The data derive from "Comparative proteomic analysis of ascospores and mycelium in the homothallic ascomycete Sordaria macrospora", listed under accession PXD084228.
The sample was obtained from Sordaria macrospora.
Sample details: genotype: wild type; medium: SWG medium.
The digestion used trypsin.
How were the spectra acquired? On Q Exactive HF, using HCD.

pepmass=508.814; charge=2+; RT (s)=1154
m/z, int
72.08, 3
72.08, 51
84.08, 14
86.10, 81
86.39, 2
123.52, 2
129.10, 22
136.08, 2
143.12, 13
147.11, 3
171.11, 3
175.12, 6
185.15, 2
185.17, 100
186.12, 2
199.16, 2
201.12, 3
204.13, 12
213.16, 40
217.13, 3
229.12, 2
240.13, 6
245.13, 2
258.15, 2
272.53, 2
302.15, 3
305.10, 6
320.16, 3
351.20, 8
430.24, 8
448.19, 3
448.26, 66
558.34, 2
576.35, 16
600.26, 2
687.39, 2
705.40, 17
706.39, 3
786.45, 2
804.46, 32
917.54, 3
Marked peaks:
147.11 → y1
204.13 → y2
351.20 → y3
448.26 → y4
576.35 → y5
705.40 → y6
804.46 → y7
917.54 → y8
213.16 → b2
129.10 → y1-H2O
186.12 → y2-H2O
430.24 → y4-H2O
687.39 → y6-H2O
786.45 → y7-H2O
185.17 → a2
201.12 → int(VE-CO)
217.13 → int(PF-CO)
229.12 → int(VE)
240.13 → int(EK-H2O)
245.13 → int(PF)
258.15 → int(EK)
302.15 → int(PFG)
72.08 → imm. V
84.08 → imm. K-NH3
86.10 → imm. L/I
Best match: VIVEKPFGK
Assignment confidence: 0.99
Calculated mass: 1015.6066 Da | Source protein: Glucose-6-phosphate 1-dehydrogenase (SMACR_04606, A0A8S8ZYY3) | Protein's organism: Sordaria macrospora | Order taken from the database: none